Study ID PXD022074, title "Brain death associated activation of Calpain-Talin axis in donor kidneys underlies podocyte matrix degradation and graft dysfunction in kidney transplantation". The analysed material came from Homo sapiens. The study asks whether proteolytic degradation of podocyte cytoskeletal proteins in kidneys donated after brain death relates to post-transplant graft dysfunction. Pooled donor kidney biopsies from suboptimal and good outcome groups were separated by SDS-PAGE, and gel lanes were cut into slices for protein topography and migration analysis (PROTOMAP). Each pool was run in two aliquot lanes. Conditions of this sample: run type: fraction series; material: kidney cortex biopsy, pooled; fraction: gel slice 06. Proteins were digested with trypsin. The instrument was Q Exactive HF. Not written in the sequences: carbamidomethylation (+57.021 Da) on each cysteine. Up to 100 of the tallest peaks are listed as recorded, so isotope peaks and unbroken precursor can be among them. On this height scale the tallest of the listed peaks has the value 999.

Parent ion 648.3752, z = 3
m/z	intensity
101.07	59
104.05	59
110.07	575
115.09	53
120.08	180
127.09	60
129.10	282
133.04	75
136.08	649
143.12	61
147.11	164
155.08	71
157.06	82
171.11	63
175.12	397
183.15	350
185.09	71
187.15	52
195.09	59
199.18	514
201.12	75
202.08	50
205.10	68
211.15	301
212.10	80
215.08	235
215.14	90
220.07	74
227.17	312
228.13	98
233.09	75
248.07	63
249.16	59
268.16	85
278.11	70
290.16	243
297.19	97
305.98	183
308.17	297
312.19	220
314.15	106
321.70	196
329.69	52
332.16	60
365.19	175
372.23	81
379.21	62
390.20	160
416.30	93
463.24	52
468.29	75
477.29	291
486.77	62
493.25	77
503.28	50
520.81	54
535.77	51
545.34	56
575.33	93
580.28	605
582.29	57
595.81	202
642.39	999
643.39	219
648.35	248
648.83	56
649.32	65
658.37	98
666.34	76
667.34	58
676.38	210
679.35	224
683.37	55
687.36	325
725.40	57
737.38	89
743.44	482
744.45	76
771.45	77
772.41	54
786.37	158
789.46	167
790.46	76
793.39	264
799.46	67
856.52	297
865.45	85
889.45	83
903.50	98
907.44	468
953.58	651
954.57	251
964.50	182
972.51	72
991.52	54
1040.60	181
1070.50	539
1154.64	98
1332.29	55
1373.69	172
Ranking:
* GLHGPLTLNSPLTPEKIR, 99%
Modifications: none; Calculated mass: 1942.1000 Da; Bond coverage: 14 of 17; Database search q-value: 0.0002; Protein: Aldehyde oxidase (AOX1, Q06278); Observed mass: 1942.104 Da
Annotated peaks: Imm-H at 110.07, a(2) at 143.12, b(2) at 171.11, y(1) at 175.12, int. GPL at 268.16, b(3)-H2O at 290.16, b(3) at 308.17, int. PLT at 312.19, y(5)++ at 321.70, b(7)-H2O++ at 329.69, b(4) at 365.19, y(6)++ at 372.23, y(3) at 416.30, y(8)-H2O++ at 468.29, y(8)++ at 477.29, b(10)-H2O++ at 486.77, y(9)++ at 520.81, y(4) at 545.34, b(6) at 575.33, y(5) at 642.39, y(5) M+1 at 643.39, b(7)-H2O at 658.37, b(7) at 676.38, y(6) at 743.44, y(6) M+1 at 744.45, b(8)-H2O at 771.45, b(8) at 789.46, b(8) M+1 at 790.46, y(7) at 856.52, b(9) at 903.50, y(8) at 953.58, b(10)-H2O at 972.51, y(9) at 1040.60, y(10) at 1154.64